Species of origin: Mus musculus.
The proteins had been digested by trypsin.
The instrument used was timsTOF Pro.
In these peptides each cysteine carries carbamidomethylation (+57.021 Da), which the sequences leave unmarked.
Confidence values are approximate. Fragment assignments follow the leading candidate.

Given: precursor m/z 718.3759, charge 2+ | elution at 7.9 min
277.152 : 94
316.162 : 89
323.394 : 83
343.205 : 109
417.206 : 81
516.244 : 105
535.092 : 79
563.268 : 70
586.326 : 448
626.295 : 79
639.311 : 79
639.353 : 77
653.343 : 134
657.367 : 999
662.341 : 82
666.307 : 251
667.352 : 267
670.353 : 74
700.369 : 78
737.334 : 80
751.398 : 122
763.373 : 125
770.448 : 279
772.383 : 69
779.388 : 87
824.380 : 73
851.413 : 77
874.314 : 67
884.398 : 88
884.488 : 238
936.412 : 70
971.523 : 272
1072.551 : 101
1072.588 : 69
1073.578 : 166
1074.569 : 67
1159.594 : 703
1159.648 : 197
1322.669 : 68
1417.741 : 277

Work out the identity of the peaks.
{"y3": 343.205, "y6": 586.326, "y7": 657.367, "y8": 770.448, "y9": 884.488, "y10": 971.523, "y11": 1072.588, "y12": 1159.594, "y13": 1322.669, "b2": 277.152, "b6": 666.307, "b7": 779.388, "y7-H2O": 639.353, "a7": 751.398}

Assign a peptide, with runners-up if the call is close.
IYSTSNLASGVPAR [near certain, 99%]

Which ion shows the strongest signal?
Peak at m/z 657.367, assigned y7: the last 7 residues (ASGVPAR), charge 1+.

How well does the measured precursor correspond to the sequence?
The theoretical value, m/z 718.3806, yields a relative error of -6.6 ppm.